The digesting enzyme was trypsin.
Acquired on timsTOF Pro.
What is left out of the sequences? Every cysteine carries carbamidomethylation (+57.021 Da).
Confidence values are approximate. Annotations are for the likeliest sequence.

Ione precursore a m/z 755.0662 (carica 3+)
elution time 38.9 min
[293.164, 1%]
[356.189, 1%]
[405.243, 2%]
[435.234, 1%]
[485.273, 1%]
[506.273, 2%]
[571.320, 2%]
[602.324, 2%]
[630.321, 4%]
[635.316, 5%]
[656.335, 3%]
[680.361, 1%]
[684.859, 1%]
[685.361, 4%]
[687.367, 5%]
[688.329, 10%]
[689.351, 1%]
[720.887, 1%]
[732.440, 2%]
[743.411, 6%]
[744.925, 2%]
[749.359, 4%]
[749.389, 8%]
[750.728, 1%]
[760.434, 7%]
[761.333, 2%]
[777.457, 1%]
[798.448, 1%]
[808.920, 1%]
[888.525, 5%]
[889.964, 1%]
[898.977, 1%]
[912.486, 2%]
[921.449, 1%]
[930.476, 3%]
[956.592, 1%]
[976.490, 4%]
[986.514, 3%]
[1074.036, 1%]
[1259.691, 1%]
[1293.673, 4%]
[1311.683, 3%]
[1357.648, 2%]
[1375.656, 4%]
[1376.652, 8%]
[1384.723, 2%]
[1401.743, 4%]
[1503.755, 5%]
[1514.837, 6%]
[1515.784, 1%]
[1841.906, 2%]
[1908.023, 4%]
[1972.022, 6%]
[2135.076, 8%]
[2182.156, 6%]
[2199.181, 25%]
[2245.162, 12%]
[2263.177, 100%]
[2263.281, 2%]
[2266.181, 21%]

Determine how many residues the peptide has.
Number of residues: 20.

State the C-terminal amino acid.
Arginine, R.

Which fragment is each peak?
precursor 2263.177 | y13++ 688.329 | precursor-NH3+++ 749.389 | y19 2135.076 | b6 760.434 | b14 1514.837 | y18 1972.022 | b6-NH3 743.411 | y14 1503.755 | y5 635.316 | b7 888.525 | y6-CH4SO 685.361 | y6 749.359 | b13 1401.743 | y8 976.490 | y13 1375.656 | b5-NH3 630.321 | y18-CH4SO 1908.023 | y13-CH4SO++ 656.335 | y18++ 986.514 | y13-H2O 1357.648 | b13-NH3 1384.723 | y5-CH4SO 571.320 | y8-CH4SO 912.486 | y17-NH3 1841.906 | a6 732.440 | y4 506.273 | b3 405.243 | y17-NH3++ 921.449 | y3 435.234 | internal IQN 356.189 | y15++ 808.920 | y7-CH4SO 798.448

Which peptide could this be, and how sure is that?
KYIQNIKPSGGTNINEALM(+15.99)R [high, 99%]

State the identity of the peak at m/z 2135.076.
The peak at m/z 2135.076 is assigned to y19, which represents the last 19 residues (YIQNIKPSGGTNINEALMR), charge 1+.

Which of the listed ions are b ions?
b3, b6, b7, b13 and b14.

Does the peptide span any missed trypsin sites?
Cleavage was missed after K1, for a total of 1.